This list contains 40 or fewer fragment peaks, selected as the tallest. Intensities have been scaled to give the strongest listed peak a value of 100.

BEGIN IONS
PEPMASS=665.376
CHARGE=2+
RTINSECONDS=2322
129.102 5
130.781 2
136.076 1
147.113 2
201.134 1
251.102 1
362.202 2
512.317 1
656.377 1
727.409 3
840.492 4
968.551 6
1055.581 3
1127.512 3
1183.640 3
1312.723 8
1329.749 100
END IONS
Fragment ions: {"147.11": "y1+ +K", "362.20": "y3+ +SQ", "512.32": "b4+", "727.41": "b6+ +SQ", "840.49": "b7+ +L", "968.55": "b8+ +Q", "1055.58": "b9+ +S", "1183.64": "b10+ +Q", "129.10": "y1-H2O+", "656.38": "precursor-H2O++", "1329.75": "precursor+"}
Proposed peptide: RLLESQLQSQK
Posterior probability: 99%
PTMs: none
Chemical formula: C56H100N18O19
Share of listed intensity explained: 89%
Backbone bonds with an ion: 6 of 10
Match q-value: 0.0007
Source protein: Unconventional myosin-Va (MYO5A, Q9Y4I1)
Precursor neutral mass: 1328.737 Da

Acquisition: Source organism: Homo sapiens. Sample conditions: material: lung tumor tissue; clinical group: non-small cell lung carcinoma; extract: MHC class I immunoprecipitation (W6/32), eluted peptides. Sample preparation did not include digestion with a protease. Mass spectrometer: orbitrap.